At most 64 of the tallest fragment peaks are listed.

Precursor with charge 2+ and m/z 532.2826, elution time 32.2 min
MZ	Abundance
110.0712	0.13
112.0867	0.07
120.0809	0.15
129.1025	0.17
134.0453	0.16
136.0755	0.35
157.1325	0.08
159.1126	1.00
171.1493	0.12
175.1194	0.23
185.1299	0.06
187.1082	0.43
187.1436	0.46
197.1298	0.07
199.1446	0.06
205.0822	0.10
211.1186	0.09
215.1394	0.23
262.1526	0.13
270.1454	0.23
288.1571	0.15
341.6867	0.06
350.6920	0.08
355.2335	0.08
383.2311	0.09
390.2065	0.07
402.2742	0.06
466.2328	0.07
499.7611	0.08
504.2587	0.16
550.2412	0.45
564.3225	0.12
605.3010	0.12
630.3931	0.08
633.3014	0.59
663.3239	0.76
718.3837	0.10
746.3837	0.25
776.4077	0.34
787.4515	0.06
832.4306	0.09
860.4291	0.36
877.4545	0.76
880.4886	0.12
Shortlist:
1) SVTLLC(+57.02)QSR	confident
Molecular formula: C43H78N14O15S
Calculated monoisotopic mass: 1062.5492 Da
Precursor mass error: +1.4 ppm
Intensity explained: 62%
Bonds covered: 7 of 8
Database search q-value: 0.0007
Observed mass: 1062.551 Da
Fragment ions: {"immonium R-17": 112.0867, "a2": 159.1126, "y1": 175.1194, "b2": 187.1082, "internal TL-28": 187.1436, "internal TL-18": 197.1298, "internal TL": 215.1394, "y2": 262.1526, "b3-18": 270.1454, "b3": 288.1571, "b4-18": 383.2311, "y3": 390.2065, "y4": 550.2412, "y5": 663.3239, "y6": 776.4077, "y7-17": 860.4291, "y7": 877.4545}

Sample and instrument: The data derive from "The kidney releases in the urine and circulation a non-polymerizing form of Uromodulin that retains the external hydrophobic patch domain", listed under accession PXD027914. Organism of origin: Homo sapiens. The sample: material: urine; method: Orbitrap Exploris 480, FAIMS 3 compensation voltages, 180 min gradient. Proteolytic enzyme: trypsin. For these spectra the fragmentation method was HCD.